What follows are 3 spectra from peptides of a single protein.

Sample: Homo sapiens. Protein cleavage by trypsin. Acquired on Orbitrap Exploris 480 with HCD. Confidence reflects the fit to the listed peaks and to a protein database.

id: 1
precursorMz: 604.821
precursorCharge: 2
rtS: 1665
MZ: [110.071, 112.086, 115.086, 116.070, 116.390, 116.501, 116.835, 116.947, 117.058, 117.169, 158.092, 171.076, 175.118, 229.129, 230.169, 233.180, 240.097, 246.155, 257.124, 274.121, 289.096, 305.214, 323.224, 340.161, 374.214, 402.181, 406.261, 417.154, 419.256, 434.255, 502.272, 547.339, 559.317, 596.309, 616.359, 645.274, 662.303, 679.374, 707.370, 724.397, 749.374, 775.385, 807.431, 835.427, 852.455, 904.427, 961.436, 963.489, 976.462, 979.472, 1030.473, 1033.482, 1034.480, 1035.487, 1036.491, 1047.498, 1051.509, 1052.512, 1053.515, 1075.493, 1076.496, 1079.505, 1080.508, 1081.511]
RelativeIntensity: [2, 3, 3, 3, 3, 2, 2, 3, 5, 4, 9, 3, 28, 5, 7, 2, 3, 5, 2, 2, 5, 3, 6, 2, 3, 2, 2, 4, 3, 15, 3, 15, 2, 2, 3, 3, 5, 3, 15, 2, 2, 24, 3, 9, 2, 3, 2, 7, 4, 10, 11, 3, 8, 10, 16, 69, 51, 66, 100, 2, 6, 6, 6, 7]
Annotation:
- 175.118: y(1)
- 775.385: y(6)
- 547.339: b(2)
- 434.255: b(1)
- 707.370: b(3)
- 835.427: b(4)
- 158.092: y(1)-NH3
- 963.489: b(5)
- 246.155: y(2)
- 229.129: y(2)-NH3
- 662.303: y(5)
- 417.154: internal C(+57.02)QQ
- 645.274: y(5)-NH3
- 305.214: cleaved tag
- 112.086: imm R-NH3
- 807.431: a(4)
- 679.374: a(3)
- 374.214: y(3)
- 502.272: y(4)
- 596.309: prec-NH3++
- 406.261: a(1)
- 402.181: internal LC(+57.02)Q
Candidate sequences:
1. (+304.21)-ELC(+57.02)QQAR [confident]

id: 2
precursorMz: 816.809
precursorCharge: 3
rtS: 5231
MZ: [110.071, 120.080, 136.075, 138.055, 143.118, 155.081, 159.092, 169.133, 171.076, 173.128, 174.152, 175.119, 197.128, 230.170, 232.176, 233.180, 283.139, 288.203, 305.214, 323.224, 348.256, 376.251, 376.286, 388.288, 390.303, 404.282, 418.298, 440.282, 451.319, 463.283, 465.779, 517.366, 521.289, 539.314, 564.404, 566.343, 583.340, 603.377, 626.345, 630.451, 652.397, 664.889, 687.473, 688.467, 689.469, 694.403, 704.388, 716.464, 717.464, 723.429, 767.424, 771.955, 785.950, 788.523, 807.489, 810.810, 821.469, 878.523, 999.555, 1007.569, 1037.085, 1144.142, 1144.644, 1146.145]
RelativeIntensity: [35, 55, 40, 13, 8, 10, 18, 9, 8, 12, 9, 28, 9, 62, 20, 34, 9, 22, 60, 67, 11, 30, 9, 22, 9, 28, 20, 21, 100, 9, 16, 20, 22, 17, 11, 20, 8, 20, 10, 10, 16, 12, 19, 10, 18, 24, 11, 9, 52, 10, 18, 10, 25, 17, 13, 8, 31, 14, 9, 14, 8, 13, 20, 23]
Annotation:
- 451.319: y(1)
- 305.214: cleaved tag
- 136.075: imm Y
- 821.469: b(9)++
- 376.251: b(1)
- 785.950: b(8)++
- 694.403: y(3)
- 566.343: y(2)
- 767.424: b(4)
- 539.314: b(2)
- 652.397: b(3)
- 1007.569: y(6)
- 878.523: y(5)
- 807.489: y(4)
- 664.889: b(6)++
- 348.256: a(1)
- 999.555: b(12)++
- 810.810: prec-H2O+++
- 1037.085: y(12)++
Candidate sequences:
1. (+304.21)-AYIDK(+304.21)EIEALQDK(+304.21) [confident]

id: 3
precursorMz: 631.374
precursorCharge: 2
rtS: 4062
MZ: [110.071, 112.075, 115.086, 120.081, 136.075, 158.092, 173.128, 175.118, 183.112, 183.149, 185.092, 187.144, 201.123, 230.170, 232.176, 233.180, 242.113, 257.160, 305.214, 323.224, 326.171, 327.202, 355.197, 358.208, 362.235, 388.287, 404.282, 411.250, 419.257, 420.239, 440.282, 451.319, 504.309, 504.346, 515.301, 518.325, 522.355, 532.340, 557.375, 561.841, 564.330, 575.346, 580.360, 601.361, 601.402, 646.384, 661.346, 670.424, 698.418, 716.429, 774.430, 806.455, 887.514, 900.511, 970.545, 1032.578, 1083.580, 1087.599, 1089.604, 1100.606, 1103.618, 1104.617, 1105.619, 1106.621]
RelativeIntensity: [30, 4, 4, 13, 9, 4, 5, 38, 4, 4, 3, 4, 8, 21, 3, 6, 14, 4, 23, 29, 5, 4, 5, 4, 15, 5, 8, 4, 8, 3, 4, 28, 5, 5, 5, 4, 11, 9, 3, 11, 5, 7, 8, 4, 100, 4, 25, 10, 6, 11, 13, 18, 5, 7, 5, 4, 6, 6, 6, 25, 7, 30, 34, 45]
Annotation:
- 601.402: y(5)
- 175.118: y(1)
- 661.346: b(4)
- 305.214: cleaved tag
- 362.235: b(1)
- 774.430: b(5)
- 716.429: y(6)
- 900.511: y(8)
- 698.418: y(6)-H2O
- 887.514: b(6)
- 970.545: b(7)-H2O
- 257.160: y(2)-NH3
- 158.092: y(1)-NH3
- 518.325: a(3)
- 358.208: y(3)-NH3
Candidate sequences:
1. (+304.21)-GPSDLLTVR [confident]

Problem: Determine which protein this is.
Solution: Extracellular sulfatase Sulf-1 (SULF1, Q8IWU6).

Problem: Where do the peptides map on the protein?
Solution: ELCQQAR (443-449), GPSDLLTVR (478-486), AYIDKEIEALQDK (644-656).

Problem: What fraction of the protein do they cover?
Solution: Residue count: 29 covered of 871 total (3%).